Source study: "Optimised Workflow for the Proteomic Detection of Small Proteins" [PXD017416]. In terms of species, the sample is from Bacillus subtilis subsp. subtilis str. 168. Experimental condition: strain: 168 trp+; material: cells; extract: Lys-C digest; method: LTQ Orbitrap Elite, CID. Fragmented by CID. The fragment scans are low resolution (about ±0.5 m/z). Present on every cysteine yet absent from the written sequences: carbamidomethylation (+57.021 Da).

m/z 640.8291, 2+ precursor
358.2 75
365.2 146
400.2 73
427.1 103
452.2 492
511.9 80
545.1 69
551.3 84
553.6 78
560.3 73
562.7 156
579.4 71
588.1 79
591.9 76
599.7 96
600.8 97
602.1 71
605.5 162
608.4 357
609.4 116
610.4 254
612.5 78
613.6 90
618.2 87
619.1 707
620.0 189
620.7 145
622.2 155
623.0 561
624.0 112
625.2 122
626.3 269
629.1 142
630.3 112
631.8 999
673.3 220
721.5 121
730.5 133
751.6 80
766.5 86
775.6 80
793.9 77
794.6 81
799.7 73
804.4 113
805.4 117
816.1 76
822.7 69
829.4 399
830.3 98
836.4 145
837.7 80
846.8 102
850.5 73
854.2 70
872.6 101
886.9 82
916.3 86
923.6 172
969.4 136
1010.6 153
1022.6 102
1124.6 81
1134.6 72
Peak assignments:
365.2: y3 +AFK
452.2: y4 +S
551.3: y5 +V
608.4: y6 +G
721.5: y7 +L
836.4: y8 +D
923.6: y9 +S
1010.6: y10 +S
1124.6: y11 +N
358.2: b3 +[Carbamyl]-LNS
560.3: b5 +SD
673.3: b6 +L
730.5: b7 +G
829.4: b8 +V
1134.6: b11 +SAF
631.8: p-H2O++
609.4: y6 13C
830.3: b8 13C
Proposed peptides:
1. [Carbamyl]-LNSSDLGVSAFK (90%)
Chemical formula: C55H89N15O20
Bond coverage: 10 of 11
Observed mass: 1279.644 Da